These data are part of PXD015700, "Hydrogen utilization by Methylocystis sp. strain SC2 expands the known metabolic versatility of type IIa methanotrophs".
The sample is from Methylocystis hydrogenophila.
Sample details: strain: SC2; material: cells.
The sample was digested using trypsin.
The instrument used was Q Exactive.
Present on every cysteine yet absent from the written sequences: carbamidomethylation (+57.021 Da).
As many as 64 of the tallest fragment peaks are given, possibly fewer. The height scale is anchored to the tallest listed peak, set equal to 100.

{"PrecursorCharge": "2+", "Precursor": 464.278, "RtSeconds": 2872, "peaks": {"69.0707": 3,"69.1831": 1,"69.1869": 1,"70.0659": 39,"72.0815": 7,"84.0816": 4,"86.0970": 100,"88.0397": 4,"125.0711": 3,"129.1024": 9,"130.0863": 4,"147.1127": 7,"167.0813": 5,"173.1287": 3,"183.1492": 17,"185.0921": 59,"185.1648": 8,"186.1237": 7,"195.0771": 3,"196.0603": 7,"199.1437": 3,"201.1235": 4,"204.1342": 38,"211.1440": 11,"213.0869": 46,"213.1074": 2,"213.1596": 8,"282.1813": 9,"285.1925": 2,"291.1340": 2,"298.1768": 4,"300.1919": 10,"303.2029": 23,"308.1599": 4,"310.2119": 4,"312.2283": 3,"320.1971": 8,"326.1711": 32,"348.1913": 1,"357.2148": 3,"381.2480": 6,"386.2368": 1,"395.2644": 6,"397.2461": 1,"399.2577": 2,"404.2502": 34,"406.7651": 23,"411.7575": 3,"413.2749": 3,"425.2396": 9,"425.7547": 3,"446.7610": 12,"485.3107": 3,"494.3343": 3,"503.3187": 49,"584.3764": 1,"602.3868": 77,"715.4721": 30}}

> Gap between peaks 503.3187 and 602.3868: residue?
Spacing 99.0681 -> valine (V), residue mass 99.0684.

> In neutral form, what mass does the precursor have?
Taking the proton mass 1.00728 off the m/z and then multiplying by 2 gives 926.541 Da.

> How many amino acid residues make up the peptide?
It contains 9 residues.

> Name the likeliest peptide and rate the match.
DPIVVTVGK (confidence 99%)

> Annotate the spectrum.
imm L/I (86.0970) | y6 (602.3868) | a2 (185.0921) | y5 (503.3187) | b2 (213.0869) | imm P (70.0659) | y2 (204.1342) | y4 (404.2502) | b3 (326.1711) | y7 (715.4721) | y3 (303.2029) | y8++ (406.7651) | int. PI-CO (183.1492) | int. PI (211.1440) | int. VVT (300.1919) | int. VVT-H2O (282.1813) | b4 (425.2396) | y1-H2O (129.1024) | int. IV-CO (185.1648) | int. IV (213.1596) | imm V (72.0815) | y1 (147.1127) | y2-H2O (186.1237) | imm K-NH3 (84.0816) | a3 (298.1768) | y1-NH3 (130.0863) | int. PIV (310.2119) | int. VT (201.1235) | a1 (88.0397) | b3-H2O (308.1599) | int. IVVT (413.2749) | b2-H2O (195.0771) | int. VV (199.1437) | int. VTVG (357.2148) | y5-H2O (485.3107) | int. VT-CO (173.1287) | int. IVV (312.2283) | int. VVTV (399.2577) | y3-H2O (285.1925) | a4 (397.2461) | y4-H2O (386.2368) | y6-H2O (584.3764)

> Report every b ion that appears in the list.
b2, b3 and b4.

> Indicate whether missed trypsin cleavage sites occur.
There are none.